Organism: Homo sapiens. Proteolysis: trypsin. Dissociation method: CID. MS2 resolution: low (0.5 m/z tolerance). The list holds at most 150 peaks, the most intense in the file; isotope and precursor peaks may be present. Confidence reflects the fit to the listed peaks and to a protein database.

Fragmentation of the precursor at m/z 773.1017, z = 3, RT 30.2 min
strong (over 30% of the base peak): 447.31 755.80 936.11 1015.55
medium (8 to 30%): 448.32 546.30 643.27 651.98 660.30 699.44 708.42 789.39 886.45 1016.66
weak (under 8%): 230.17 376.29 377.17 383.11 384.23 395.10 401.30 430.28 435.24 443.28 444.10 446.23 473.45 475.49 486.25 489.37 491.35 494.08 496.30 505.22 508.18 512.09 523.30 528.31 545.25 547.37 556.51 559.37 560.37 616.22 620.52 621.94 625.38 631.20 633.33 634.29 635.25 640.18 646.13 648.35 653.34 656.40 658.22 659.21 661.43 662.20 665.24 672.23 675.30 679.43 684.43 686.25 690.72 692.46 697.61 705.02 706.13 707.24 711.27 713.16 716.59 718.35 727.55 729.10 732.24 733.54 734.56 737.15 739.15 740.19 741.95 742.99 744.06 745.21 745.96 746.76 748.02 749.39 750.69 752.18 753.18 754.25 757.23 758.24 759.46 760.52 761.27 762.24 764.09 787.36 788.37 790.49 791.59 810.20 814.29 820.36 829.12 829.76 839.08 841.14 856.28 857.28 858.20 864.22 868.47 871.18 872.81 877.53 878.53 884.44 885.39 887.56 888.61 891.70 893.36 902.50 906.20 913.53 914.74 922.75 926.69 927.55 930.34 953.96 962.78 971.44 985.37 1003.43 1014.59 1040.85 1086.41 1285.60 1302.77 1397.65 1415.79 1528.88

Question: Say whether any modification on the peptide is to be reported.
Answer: Yes, as follows: a TMT 6/10/11-plex tag on the N-terminus and a TMT 6/10/11-plex tag on K16.

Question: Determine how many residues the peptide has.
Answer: 17 residues in total.

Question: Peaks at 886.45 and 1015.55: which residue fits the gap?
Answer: The distance between the peaks is 129.10, which fits the residue mass of glutamate (E), 129.04.

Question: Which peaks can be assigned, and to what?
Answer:
936.11 b15++
447.31 y2+
755.80 b12-H2O++
1015.55 b7+
789.39 y5+
643.27 y4-NH3+ or y10-NH3++
651.98 y10++
886.45 b6+
708.42 b11++
660.30 y4+
546.30 y3+
699.44 b11-H2O++
448.32 y2+ isotope
1016.66 b7+ isotope
787.36 b5+
716.59 y11++
444.10 b2+
790.49 y5+ isotope
887.56 b6+ isotope
902.50 y6+
661.43 y4+ isotope
547.37 y3+ isotope
788.37 b5+ isotope

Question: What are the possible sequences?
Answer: (tmt)-TITLEVEPSDTIENVK(tmt)A (very high)

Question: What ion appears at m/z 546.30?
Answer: m/z 546.30 is due to y3+, that is, the last 3 residues (VKA), charge 1+.